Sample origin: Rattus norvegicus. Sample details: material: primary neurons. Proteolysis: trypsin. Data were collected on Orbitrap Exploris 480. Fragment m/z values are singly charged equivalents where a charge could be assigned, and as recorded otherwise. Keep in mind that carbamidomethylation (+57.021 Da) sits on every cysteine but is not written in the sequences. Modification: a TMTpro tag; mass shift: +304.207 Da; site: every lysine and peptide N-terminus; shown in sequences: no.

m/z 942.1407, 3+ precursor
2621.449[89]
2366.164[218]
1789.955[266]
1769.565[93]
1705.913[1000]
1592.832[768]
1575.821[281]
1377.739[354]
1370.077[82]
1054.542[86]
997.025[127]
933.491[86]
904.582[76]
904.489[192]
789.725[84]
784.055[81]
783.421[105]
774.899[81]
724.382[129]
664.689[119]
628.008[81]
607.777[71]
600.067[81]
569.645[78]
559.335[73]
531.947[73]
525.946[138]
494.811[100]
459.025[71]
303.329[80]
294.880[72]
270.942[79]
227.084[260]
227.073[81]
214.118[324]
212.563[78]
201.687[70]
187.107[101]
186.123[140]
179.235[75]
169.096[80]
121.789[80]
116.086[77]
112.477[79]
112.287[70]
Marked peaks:
- b3++ +NHK, 494.811
- b4++ +E, 559.335
- b6+ +EM, 1377.739
- b8+ +SQ, 1592.832
- b9+ +L, 1705.913
- b7-NH3++, 724.382
- int(VN-CO), 186.123
- int(VN), 214.118
Leading candidate: NHKEEMSQLTGQNSGDVNVE - toss-up
Precursor neutral mass: 2823.400 Da